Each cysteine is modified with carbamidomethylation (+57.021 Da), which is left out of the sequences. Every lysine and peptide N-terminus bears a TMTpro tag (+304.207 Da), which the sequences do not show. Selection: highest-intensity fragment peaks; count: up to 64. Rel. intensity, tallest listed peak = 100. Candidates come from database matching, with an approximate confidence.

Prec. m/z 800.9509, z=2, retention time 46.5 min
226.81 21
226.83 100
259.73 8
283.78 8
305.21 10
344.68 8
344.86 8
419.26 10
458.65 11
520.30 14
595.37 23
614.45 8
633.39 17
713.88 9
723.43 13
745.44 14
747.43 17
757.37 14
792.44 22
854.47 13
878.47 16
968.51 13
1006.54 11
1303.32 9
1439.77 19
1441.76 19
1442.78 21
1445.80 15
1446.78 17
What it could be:
  NTINMQGSK [99%]
Modifications: only the fixed ones
Elemental formula: C55[13C]14H119N15[15N]4O21S
Error: -1.7 ppm
Cleavages seen: 6 of 8
From protein: Cell wall surface anchor family protein (Bd0705, Q6MPY3)
Annotation:
- y3+, 595.37
- precursor-NH3++, 792.44
- b3+, 633.39
- b4+, 747.43
- b5+, 878.47
- b2+, 520.30
- y6+, 968.51
- y4+, 723.43
- y5+, 854.47
- b6+, 1006.54
- b1+, 419.26
- intact tag, 305.21

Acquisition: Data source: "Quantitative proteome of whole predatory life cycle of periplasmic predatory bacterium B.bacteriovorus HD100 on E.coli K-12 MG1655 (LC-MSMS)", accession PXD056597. Taxonomy: Bdellovibrio bacteriovorus HD100. Recorded for this sample: strain: HD100 and K-12 MG1655; material: cell pellet; genotype: wild type; medium: Ca/HEPES buffer. The digesting enzyme was trypsin. The mass spectrometer used for acquisition was Orbitrap Fusion Lumos.